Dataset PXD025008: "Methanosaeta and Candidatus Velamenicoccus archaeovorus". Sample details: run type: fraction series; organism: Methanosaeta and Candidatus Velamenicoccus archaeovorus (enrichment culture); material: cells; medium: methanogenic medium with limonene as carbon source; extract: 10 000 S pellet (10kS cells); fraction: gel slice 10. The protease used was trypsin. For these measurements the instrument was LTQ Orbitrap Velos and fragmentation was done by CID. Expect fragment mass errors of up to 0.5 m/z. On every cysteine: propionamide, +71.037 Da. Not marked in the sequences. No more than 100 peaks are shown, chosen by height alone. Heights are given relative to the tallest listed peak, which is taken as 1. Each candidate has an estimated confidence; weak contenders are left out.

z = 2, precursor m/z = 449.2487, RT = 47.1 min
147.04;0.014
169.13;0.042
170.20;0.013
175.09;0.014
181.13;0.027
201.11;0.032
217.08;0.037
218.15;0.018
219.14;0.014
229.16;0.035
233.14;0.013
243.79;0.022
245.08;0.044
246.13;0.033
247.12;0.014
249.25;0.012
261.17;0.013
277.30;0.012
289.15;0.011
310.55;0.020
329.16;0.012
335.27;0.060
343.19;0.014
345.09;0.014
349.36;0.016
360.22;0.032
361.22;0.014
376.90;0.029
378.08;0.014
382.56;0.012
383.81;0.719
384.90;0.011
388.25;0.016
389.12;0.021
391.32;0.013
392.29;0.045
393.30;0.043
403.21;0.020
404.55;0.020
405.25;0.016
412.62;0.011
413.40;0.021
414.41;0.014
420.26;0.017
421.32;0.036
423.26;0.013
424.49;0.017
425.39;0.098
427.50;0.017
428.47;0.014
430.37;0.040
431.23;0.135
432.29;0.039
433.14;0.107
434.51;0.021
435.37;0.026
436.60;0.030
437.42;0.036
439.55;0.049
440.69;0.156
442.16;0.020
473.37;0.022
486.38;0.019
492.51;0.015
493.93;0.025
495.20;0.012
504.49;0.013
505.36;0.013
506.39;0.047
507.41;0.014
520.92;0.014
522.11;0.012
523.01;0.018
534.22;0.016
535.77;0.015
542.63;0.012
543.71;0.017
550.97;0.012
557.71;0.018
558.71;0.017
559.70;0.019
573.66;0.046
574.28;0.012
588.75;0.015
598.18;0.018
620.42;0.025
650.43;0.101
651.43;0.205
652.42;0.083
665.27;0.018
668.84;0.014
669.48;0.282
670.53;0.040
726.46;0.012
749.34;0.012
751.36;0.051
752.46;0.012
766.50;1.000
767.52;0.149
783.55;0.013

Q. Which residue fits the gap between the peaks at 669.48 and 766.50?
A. That is a gap of 97.02, so it matches proline (P) (residue mass 97.05).

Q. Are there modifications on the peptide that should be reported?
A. Nope.

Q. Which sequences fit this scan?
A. MPYIFVK (secure)

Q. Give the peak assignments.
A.
201.11	a2
335.27	y5(2+)
383.81	y6(2+)
392.29	b3
393.30	y3
506.39	y4
507.41	y4 13C
651.43	y5-H2O
669.48	y5
670.53	y5 13C
751.36	b6
752.46	b6 13C
766.50	y6
767.52	y6 13C

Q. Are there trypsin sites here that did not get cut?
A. Count: 0.

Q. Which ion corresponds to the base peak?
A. The ion y6 accounts for m/z 766.50: the last 6 residues (PYIFVK), charge 1+.